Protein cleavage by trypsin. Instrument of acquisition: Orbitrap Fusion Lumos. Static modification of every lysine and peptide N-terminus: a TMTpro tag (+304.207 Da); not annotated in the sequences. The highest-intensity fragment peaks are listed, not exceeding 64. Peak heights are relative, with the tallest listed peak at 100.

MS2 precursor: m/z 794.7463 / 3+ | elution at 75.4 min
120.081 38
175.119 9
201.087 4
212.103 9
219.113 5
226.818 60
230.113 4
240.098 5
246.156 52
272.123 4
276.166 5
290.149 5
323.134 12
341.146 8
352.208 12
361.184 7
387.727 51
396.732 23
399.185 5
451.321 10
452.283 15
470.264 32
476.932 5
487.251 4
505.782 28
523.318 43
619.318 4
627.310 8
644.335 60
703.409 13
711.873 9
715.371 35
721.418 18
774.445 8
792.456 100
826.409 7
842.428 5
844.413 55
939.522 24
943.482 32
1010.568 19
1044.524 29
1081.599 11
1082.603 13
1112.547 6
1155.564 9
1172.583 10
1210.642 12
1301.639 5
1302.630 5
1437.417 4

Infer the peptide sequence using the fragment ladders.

The precursor has m/z 794.7463 and charge 3+, which gives a neutral mass of 2381.217 Da.

In the y series, reading runs from the C-terminus and begins at water plus a proton (19.018):
y1 175.119: +156.101 = R
y2 246.156: +71.037 = A
y3 361.184: +115.028 = D
y? 644.335: +283.151 = a mass that would fit P + W
y? 715.371: +71.036 = A
y? 844.413: +129.042 = E
y? 943.482: +99.069 = V
y? 1044.524: +101.042 = T
y? 1172.583: +128.059 = Q
y? 1301.639: +129.056 = E
How far from the last y ion to MH+? 1080.59 = a stretch that the mass alone does not identify

Series: b; read from: N-terminus; start: a proton (1.007):
b1 452.283: +451.276 = F with the terminal +304.21
b2 523.318: +71.035 = A
b4 721.418: +198.100 = a mass that would fit P + T
b5 792.456: +71.038 = A
b6 939.522: +147.066 = F
b7 1010.568: +71.046 = A
b8 1081.599: +71.031 = A
b9 1210.642: +129.043 = E

So far the sequence reads FA<gap 198.100>AFAAEQTVEA<gap 283.151>DAR, with masses in place of the unread parts.

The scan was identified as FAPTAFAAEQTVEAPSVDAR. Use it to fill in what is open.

- PT: calculated 198.100, observed 198.100
- PSV: calculated 283.153, observed 283.151
Peptide mass: 2381.219 Da (calculated).

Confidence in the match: 0.99
Explained peaks:
120.081 imm F
175.119 y1
201.087 internal-AE
212.103 internal-QT-H2O
219.113 internal-AF
230.113 internal-QT
246.156 y2
272.123 internal-AAE
290.149 internal-AFA
361.184 y3
399.185 internal-PSVD
452.283 b1
523.318 b2
627.310 y6-NH3
644.335 y6
703.409 b4-H2O
715.371 y7
721.418 b4
774.445 b5-H2O
792.456 b5
826.409 y8-H2O
844.413 y8
939.522 b6
943.482 y9
1010.568 b7
1044.524 y10
1081.599 b8
1082.603 b8+i
1155.564 y11-NH3
1172.583 y11
1210.642 b9
1301.639 y12